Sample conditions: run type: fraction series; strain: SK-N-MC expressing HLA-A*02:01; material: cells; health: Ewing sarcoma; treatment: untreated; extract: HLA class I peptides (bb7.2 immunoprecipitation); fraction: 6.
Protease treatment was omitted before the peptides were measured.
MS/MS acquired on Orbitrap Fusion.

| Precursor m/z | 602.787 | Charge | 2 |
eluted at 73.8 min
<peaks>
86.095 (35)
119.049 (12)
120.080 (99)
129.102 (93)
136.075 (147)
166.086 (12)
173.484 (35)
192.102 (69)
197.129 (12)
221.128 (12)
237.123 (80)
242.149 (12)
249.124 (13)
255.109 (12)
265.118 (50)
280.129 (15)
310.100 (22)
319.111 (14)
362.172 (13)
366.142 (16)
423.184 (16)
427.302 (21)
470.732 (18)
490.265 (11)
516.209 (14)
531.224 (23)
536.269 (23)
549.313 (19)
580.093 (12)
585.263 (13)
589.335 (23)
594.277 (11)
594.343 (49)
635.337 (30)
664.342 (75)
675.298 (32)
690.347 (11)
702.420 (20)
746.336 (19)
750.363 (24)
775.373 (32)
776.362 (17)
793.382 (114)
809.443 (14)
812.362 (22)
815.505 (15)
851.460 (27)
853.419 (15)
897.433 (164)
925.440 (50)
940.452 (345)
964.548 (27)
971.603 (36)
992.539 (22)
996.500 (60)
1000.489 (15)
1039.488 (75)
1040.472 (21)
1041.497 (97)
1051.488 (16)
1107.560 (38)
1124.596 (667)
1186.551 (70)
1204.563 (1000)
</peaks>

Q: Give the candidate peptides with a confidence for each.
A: YTFEDRINF
Confidence: 99%

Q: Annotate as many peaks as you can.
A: 86.095 immonium L/I | 120.080 immonium F | 136.075 immonium Y | 166.086 y1 | 237.123 a2 | 265.118 b2 | 280.129 y2 | 470.732 y7^2 | 549.313 y4 | 594.277 precursor-NH3^2 | 664.342 y5 | 775.373 y6-H2O | 776.362 y6-NH3 | 793.382 y6 | 812.362 b6 | 925.440 b7 | 940.452 y7 | 1039.488 b8 | 1041.497 y8 | 1204.563 precursor

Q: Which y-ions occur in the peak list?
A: y1, y2, y4, y5, y6, y7 and y8.